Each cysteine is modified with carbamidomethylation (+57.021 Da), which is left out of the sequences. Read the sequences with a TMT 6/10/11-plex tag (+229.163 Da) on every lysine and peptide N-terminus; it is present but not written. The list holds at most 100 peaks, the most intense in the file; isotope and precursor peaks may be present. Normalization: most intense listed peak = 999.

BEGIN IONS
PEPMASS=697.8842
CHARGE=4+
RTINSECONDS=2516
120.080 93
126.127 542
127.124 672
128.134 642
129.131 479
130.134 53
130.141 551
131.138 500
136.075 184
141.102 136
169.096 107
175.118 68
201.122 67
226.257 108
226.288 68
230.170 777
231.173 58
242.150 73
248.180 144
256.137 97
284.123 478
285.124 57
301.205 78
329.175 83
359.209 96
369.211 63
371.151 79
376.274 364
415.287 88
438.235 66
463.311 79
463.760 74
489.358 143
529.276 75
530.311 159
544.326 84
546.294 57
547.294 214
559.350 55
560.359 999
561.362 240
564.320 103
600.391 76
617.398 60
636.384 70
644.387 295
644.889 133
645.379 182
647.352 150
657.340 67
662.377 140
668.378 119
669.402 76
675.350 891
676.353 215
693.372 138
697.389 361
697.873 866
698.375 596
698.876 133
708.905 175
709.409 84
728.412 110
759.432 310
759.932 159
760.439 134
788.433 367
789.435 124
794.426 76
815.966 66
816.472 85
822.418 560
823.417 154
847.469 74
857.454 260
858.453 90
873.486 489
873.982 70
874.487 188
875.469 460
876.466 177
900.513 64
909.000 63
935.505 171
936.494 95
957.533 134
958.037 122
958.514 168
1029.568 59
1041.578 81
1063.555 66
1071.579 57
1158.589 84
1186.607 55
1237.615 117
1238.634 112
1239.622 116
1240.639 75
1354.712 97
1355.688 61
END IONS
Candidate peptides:
* ESTQLSPADLTEGKPTDPSK (prob. 99%)
PTMs: only the fixed ones
Elemental formula: C112[13C]12H205N26[15N]3O42
Monoisotopic mass: 2787.5111 Da
Precursor mass error: -1.2 ppm
Bonds covered: 14 of 19
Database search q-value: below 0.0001
Organism: Homo sapiens
Peak annotations:
* 126.13 = tag reporter
* 127.12 = tag reporter
* 128.13 = tag reporter
* 129.13 = tag reporter
* 130.13 = tag reporter
* 130.14 = tag reporter
* 131.14 = tag reporter
* 141.10 = internal-PA-28
* 169.10 = internal-PA
* 201.12 = internal-LS
* 230.17 = whole tag
* 231.17 = whole tag 13C
* 242.15 = internal-QL
* 284.12 = internal-PAD
* 285.12 = internal-PAD 13C
* 359.21 = b1
* 369.21 = internal-LSPA
* 376.27 = y1
* 415.29 = internal-GK
* 463.31 = y2
* 529.28 = b3-18
* 544.33 = y11^3+
* 547.29 = b3
* 560.36 = y3
* 561.36 = y3 13C
* 644.39 = y8^2+
* 644.89 = y8^2+ 13C
* 645.38 = internal-TEGK
* 647.35 = a4
* 657.34 = b4-18
* 675.35 = b4
* 676.35 = b4 13C
* 693.37 = prec-18^4+
* 708.91 = y9^2+
* 709.41 = y9^2+ 13C
* 759.43 = y10^2+
* 759.93 = y10^2+ 13C
* 760.44 = a5
* 788.43 = b5
* 789.44 = b5 13C
* 815.97 = y11^2+
* 816.47 = y11^2+ 13C
* 847.47 = a6
* 857.45 = b6-18
* 858.45 = b6-18 13C
* 873.49 = y6
* 874.49 = y6 13C
* 875.47 = b6
* 876.47 = b6 13C
* 909.00 = y13^2+
* 957.53 = y14^2+
* 958.04 = y14^2+ 13C
* 958.51 = b14^2+
* 1158.59 = b9
* 1354.71 = b11-18
* 1355.69 = b11-17

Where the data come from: Material from Homo sapiens was analysed. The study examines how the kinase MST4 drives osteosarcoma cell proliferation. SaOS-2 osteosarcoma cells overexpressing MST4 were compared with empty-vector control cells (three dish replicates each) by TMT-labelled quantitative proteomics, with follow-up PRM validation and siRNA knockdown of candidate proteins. Peptides were generated by digestion with trypsin. Spectra from Orbitrap Fusion, fragmentation method HCD.